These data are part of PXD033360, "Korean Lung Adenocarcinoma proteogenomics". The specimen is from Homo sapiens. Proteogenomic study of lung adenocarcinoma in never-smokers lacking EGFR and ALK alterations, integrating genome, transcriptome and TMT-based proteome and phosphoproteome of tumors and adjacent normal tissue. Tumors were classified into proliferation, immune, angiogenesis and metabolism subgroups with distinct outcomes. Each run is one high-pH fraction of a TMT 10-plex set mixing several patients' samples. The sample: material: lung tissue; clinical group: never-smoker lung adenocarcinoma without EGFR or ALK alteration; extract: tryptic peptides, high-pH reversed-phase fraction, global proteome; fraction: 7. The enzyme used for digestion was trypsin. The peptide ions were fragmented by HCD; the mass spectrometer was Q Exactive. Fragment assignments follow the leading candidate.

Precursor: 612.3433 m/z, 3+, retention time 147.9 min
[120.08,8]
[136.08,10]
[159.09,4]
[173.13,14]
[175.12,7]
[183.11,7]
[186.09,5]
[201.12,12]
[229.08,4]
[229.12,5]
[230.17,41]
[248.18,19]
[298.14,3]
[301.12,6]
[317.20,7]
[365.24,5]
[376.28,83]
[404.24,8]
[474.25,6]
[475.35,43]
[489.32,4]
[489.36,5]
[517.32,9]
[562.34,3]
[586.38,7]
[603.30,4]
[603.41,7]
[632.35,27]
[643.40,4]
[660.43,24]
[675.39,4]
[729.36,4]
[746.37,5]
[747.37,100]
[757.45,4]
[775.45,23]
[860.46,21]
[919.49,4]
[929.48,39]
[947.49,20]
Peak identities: 173.13 int SL-CO, 183.11 int SL-H2O, 186.09 int GQ, 201.12 int SL, 229.12 int LD, 230.17 cleaved tag, 301.12 int DGQ, 317.20 b1, 376.28 y1, 404.24 b2, 475.35 y2, 489.32 a3, 517.32 b3, 586.38 y3-NH3, 603.41 y3, 632.35 b4, 643.40 y4-NH3, 660.43 y4, 729.36 b5-H2O, 747.37 b5, 757.45 y5-H2O, 775.45 y5, 860.46 b6, 919.49 a7, 929.48 b7-H2O, 947.49 b7
Best candidate: (tmt)-SSLDDLSIDGQVK(tmt)
How sure: near certain
Mods: a TMT 6/10/11-plex tag on the N-terminus and a TMT 6/10/11-plex tag on K13
Theoretical neutral mass: 1834.0090 Da
Explained intensity: 86%
Cleavages seen: 12 of 12
Precursor neutral mass: 1834.008 Da
Residues whose order the peaks leave open: none